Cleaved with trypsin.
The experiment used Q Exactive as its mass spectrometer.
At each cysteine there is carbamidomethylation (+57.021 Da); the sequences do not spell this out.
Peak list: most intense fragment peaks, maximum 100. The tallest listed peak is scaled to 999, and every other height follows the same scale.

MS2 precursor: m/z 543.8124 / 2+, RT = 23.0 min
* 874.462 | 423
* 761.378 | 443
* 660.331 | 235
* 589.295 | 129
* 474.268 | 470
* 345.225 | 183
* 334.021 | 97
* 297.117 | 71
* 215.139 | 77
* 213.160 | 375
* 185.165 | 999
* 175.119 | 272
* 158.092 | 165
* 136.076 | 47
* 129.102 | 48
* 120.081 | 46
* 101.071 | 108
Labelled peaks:
y1	175.119
y3	345.225
y4	474.268
y5	589.295
y6	660.331
y7	761.378
y8	874.462
b2	213.160
y1-NH3	158.092
a2	185.165
IT internal	215.139
Best candidate: LVITADEGLR
Confidence: 0.99
Calculated monoisotopic mass: 1085.6081 Da; Precursor mass error: +2.0 ppm; Matched intensity: 90%; Bonds covered: 7 of 9; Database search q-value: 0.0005